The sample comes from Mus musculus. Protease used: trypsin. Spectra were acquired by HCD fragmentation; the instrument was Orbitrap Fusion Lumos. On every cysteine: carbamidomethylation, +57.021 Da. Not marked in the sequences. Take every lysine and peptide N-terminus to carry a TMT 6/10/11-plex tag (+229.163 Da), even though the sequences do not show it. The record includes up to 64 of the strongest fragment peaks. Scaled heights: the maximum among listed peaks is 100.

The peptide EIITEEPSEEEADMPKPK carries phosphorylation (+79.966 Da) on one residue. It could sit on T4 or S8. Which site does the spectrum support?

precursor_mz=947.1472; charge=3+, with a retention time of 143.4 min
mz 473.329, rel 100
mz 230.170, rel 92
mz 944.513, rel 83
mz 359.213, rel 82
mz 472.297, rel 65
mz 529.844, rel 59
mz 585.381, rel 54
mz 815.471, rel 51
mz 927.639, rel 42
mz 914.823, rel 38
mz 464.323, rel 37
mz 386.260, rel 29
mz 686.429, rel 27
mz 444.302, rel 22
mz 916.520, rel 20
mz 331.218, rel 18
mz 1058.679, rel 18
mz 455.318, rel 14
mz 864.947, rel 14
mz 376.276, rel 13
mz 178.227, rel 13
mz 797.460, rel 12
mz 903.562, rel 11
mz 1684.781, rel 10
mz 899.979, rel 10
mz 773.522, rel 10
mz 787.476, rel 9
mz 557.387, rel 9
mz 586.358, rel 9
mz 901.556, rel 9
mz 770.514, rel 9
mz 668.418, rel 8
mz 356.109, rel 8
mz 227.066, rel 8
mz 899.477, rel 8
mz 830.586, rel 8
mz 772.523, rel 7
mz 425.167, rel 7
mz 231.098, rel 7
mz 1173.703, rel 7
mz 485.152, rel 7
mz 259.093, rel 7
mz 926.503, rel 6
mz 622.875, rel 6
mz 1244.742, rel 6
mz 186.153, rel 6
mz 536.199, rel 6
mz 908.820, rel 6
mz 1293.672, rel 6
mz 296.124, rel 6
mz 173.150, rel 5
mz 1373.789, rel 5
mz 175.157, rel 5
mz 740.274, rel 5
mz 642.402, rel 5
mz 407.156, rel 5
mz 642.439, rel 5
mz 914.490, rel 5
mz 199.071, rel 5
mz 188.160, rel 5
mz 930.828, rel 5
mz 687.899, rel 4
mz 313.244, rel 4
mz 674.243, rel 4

A modification at S8 accounts for b4+ at 686.429, b5+ at 815.471 and b6+ at 944.513, whereas one at T4 does not. The peptide is EIITEEPS[Phospho]EEEADMPKPK; the site is S8.

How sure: 99%
What each peak is:
376.28	y1+
473.33	y2+
830.59	y3+
927.64	y4+
464.32	y4++
1058.68	y5+
529.84	y5++
1173.70	y6+
1244.74	y7+
622.88	y7++
1373.79	y8+
359.21	b1+
472.30	b2+
585.38	b3+
686.43	b4+
815.47	b5+
944.51	b6+
455.32	y2-H2O+
899.48	y12-H3PO4++
668.42	b4-H2O+
797.46	b5-H2O+
926.50	b6-H2O+
331.22	a1+
444.30	a2+
557.39	a3+
787.48	a5+
916.52	a6+
914.49	precursor-H3PO4+++
231.10	TE internal
259.09	EE internal
586.36	MPK internal
230.17	tag ion
899.98	y12-H3PO4++ M+1